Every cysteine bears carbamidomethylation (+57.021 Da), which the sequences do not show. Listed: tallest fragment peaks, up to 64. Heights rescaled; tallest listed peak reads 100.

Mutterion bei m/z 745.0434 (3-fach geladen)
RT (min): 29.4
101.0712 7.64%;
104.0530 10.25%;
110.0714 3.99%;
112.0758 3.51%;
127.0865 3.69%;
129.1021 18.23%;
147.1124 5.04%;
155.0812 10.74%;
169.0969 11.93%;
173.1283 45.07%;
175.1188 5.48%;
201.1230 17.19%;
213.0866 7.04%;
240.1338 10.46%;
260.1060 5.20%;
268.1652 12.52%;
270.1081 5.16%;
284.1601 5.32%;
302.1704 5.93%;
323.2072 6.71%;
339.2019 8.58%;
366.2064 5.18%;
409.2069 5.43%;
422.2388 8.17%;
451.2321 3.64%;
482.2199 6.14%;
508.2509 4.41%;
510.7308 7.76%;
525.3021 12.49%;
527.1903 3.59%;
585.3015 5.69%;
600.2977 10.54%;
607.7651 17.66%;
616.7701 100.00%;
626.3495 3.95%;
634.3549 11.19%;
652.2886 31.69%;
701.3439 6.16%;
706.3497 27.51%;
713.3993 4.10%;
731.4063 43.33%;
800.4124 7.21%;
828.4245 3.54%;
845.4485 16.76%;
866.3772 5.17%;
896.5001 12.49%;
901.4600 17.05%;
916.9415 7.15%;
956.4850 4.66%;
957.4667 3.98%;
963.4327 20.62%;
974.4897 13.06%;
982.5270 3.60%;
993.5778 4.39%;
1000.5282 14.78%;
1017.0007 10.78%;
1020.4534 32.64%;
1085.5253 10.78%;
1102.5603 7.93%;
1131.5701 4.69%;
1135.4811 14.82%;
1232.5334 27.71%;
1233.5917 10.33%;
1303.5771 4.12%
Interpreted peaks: 147.1124 = y1 +K; 409.2069 = y3 +FD; 634.3549 = y5 +PK; 731.4063 = y6 +P; 366.2064 = y6^2; 845.4485 = y7 +N; 974.4897 = y8 +Q(+0.98); 1233.5917 = y10 +MQ; 916.9415 = y15^2; 1017.0007 = y17^2 +TV; 201.1230 = b2 +TV; 302.1704 = b3 +T; 901.4600 = b8; 451.2321 = b8^2; 1000.5282 = b9 +V; 1131.5701 = b10 +M; 129.1021 = y1-H2O; 713.3993 = y6-H2O; 828.4245 = y7-NH3; 956.4850 = y8-H2O; 957.4667 = y8-NH3; 1085.5253 = y9-NH3; 284.1601 = b3-H2O; 173.1283 = a2; 323.2072 = internal-PPK; 585.3015 = internal-PPKFD; 101.0712 = imm Q; 104.0530 = imm M
Possible peptides:
* TVTVKEDQVMQQ(+0.98)NPPKFDK - fairly confident, 95%
* TVTVKEDQVMQQN(+0.98)PPKFDK - doubtful, 5%
Mods: deamidation on Q12
Precursor mass error: -0.6 ppm
Matched intensity: 40%
Source protein: Myosin-7 (MYH7, P12883)
Position in protein: 68-86
Species: Homo sapiens
Order not shown by the fragments: T1-V2, K5-Q8, P15-K16, F17-D18

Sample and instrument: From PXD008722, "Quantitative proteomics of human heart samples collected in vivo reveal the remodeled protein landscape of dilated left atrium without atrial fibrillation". The specimen is from Homo sapiens. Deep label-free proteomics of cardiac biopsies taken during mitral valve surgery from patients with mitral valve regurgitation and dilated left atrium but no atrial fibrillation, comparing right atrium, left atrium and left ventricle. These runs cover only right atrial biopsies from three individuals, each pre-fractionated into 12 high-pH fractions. Proteins were subjected to digestion with trypsin. Instrument used: Q Exactive. Fragmentation used: HCD.